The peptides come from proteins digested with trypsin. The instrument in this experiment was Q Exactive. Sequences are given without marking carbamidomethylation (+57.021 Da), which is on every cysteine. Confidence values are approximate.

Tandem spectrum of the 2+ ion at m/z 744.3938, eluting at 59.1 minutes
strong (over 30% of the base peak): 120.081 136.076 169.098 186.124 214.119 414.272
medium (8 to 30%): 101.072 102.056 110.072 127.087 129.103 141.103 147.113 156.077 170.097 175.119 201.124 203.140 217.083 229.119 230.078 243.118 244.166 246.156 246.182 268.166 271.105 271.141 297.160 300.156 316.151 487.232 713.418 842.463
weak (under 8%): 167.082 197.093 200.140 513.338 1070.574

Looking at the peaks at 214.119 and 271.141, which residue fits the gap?
Taking the difference yields 57.022, in agreement with glycine (G), residue mass 57.021.

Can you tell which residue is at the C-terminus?
K, that is, lysine.

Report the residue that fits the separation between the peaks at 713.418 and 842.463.
The residue mass of glutamate (E) is 129.043, which matches the gap of 129.045.

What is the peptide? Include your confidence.
NVGFDIEAEVPAVK
Probability: 99%

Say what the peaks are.
102.056	imm(E)
120.081	imm(F)
129.103	y1-H2O
141.103	int(PA-CO)
147.113	y1
169.098	int(PA)
186.124	a2
197.093	b2-NH3
201.124	int(DI-CO)
214.119	b2
229.119	int(DI)
246.182	y2
268.166	int(VPA)
271.141	b3
300.156	int(AEV)
414.272	y4
513.338	y5
713.418	y7
842.463	y8
1070.574	y10

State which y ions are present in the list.
y1, y2, y4, y5, y7, y8 and y10.

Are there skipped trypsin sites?
No missed cleavages.